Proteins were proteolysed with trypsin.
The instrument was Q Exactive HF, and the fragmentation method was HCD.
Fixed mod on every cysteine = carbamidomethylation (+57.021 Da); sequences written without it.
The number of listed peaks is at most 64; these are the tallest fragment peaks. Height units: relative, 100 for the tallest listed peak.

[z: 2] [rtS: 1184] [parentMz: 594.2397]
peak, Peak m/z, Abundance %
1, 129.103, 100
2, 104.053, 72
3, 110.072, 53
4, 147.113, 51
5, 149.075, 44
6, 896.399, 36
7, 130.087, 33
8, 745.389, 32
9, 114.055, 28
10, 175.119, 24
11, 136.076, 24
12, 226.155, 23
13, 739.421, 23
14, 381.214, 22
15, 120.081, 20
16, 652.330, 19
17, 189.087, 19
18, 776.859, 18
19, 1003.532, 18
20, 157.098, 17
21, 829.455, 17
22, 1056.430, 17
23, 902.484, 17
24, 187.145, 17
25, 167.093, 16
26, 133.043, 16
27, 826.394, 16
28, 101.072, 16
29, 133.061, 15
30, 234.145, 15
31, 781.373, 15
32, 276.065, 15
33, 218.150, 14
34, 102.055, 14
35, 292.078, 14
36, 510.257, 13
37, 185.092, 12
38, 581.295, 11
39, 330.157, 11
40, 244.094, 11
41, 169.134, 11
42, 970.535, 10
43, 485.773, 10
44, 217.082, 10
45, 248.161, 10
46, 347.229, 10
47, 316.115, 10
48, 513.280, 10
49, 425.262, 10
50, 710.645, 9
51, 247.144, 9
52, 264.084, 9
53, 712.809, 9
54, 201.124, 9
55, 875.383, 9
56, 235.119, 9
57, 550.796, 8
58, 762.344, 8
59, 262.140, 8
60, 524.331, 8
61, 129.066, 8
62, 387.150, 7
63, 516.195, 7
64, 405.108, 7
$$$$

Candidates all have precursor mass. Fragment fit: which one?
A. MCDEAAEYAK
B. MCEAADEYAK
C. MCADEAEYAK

It's A: MCDEAAEYAK.

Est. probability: 99%
Ions assigned: y1-H2O at 129.103 | imm M at 104.053 | y1 at 147.113 | y8 at 896.399 | y1-NH3 at 130.087 | imm Y at 136.076 | y3 at 381.214 | y6 at 652.330 | y9 at 1056.430 | imm C(cam) at 133.043 | y7 at 781.373 | y2 at 218.150 | imm E at 102.055 | b2 at 292.078 | y4 at 510.257 | y5 at 581.295 | int. DEA at 316.115 | a2 at 264.084 | y2-NH3 at 201.124 | int. DEAA at 387.150 | int. CDE at 405.108